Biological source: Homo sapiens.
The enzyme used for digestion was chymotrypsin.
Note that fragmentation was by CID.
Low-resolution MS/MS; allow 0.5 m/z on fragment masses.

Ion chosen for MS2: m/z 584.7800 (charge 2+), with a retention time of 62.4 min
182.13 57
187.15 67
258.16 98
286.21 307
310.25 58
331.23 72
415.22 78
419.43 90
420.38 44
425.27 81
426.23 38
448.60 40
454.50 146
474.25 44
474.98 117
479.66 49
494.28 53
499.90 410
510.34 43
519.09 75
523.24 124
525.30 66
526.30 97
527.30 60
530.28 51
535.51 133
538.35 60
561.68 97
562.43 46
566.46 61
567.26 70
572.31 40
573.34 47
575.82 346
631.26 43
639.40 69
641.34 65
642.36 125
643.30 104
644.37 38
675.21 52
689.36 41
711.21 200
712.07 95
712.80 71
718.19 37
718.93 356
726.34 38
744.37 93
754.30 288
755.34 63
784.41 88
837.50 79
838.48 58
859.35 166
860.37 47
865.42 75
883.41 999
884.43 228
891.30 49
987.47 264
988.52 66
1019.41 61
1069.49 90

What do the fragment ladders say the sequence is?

A neutral mass of 1167.545 Da follows from the precursor at m/z 584.7800 with charge 2+.

Stepping through the y ions from the C-terminus, beginning from water plus a proton (19.018):
y1 182.13: +163.11 = Y
y2 310.25: +128.12 = K/Q
y3 425.27: +115.02 = D
y4 538.35: +113.08 = L/I
y5 639.40: +101.05 = T
y6 754.30: +114.90 = D
y7 883.41: +129.11 = E
y8 1069.49: +186.08 = W
From the final y ion to the whole peptide (MH+): 99.06 = V

b series, N-terminal end first, starting from the mass of a proton (1.007):
b2 286.21: +285.20 = perhaps E + R, or V + W (order unknown)
b3 415.22: +129.01 = E
b4 530.28: +115.06 = D
b5 631.26: +100.98 = T
b6 744.37: +113.11 = L/I
b7 859.35: +114.98 = D
b8 987.47: +128.12 = K/Q
Spacing between the final b ion and MH+ minus water: 163.07 = Y

The match is the peptide VWEDTLDKY. Its calculated mass is 1167.545 Da. The masses do not tell L from I or K from Q, so that choice is not read from the ladders.

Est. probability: 99%
Ions assigned: 883.41: y(7), 575.82: precursor-H2O^2, 286.21: b(2), 754.30: y(6), 987.47: b(8), 884.43: y(7) M+1, 859.35: b(7), 535.51: y(8)^2, 258.16: a(2), 526.30: y(8)-H2O^2, 744.37: b(6), 1069.49: y(8), 425.27: y(3), 415.22: b(3), 865.42: y(7)-H2O, 639.40: y(5), 988.52: b(8) M+1, 755.34: y(6) M+1, 538.35: y(4), 310.25: y(2), 182.13: y(1), 530.28: b(4), 860.37: b(7) M+1, 631.26: b(5), 726.34: b(6)-H2O